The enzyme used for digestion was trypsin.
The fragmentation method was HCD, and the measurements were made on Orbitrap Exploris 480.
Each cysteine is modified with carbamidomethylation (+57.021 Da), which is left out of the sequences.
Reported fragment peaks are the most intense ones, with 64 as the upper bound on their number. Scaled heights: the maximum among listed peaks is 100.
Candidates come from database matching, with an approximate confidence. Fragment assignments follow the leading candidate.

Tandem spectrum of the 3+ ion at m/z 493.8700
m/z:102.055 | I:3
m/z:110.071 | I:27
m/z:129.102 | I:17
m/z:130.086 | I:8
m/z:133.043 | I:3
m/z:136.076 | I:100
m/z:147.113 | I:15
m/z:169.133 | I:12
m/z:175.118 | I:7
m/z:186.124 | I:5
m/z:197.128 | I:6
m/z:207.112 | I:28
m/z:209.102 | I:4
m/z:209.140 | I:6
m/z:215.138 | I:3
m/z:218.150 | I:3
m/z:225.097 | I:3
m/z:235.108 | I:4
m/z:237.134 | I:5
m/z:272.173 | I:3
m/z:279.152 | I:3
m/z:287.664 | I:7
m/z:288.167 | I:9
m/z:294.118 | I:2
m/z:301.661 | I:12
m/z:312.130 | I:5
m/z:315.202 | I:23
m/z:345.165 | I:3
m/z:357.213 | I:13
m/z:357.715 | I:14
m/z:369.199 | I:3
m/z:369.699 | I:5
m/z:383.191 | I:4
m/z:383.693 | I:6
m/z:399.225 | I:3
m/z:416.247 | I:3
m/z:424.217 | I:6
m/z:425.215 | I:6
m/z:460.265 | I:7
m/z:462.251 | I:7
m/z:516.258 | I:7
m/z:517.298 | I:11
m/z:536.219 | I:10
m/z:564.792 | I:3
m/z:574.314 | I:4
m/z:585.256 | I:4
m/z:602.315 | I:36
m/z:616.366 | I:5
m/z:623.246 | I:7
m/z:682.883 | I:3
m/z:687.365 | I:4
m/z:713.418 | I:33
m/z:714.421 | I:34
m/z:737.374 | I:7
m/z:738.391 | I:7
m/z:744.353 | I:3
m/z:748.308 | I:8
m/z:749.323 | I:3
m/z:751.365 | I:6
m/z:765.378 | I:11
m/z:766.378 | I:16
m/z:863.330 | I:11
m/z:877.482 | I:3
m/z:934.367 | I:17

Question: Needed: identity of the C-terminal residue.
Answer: Arginine (R)

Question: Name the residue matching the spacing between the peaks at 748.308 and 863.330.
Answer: Peak-to-peak difference 115.022; matches aspartate (D), residue mass 115.027.

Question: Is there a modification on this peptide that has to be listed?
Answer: No modifications to list.

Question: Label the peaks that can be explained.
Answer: {"y1 +R": 175.12, "y3 +YS": 425.22, "y5 +YC": 748.31, "y6 +D": 863.33, "y7 +A": 934.37, "y8(2+) +H": 536.22, "y10(2+) +SS": 623.25, "b2 +AY": 235.11, "a2": 207.11, "internal-SSH-H2O": 294.12, "internal-SSH": 312.13, "immonium H": 110.07, "immonium C(cam)": 133.04, "immonium Y": 136.08}

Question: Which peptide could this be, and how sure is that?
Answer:
  AYSSHADYCYSR [0.99]
Further peaks fit a co-eluting peptide: NPRPHYPVTTPAK [z=3] - y1 147.11, y2 218.15, y3 315.20, y4 416.25, y5 517.30, b5 602.32, y6 616.37, y7 713.42, b6 765.38